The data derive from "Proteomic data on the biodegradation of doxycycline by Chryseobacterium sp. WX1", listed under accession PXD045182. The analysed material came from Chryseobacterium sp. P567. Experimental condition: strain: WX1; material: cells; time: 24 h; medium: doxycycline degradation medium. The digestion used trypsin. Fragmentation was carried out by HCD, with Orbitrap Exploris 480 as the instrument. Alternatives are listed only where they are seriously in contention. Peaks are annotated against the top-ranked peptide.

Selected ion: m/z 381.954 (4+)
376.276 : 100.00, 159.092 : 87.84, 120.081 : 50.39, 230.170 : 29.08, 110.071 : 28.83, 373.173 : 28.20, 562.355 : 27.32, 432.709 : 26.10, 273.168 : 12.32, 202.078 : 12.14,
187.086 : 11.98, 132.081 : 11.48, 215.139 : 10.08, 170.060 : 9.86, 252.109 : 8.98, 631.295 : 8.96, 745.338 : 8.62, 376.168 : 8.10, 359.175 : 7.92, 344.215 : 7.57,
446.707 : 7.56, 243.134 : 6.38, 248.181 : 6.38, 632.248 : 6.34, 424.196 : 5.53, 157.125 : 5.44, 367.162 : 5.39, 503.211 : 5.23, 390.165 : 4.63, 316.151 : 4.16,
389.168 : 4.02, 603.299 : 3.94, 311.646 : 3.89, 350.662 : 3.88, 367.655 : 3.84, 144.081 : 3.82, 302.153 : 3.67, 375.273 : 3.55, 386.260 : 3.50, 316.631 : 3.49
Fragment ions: 110.071 immonium H, 120.081 immonium F, 159.092 immonium W, 215.139 a(2), 230.170 intact tag, 243.134 b(2), 252.109 int NH, 273.168 y(2)-NH3^2, 316.151 b(5)^2, 373.173 b(6)^2, 376.276 y(1), 389.168 int NHH, 446.707 b(7)^2, 503.211 int NHHN, 562.355 y(2), 603.299 a(5), 631.295 b(5), 745.338 b(6)
Peptide: IENHHNFAWK[+229.1629]
How sure: 99%
Modified residues: a TMT 6/10/11-plex tag on K10
Share of listed intensity explained: 73%
Cleavages seen: 6 of 9
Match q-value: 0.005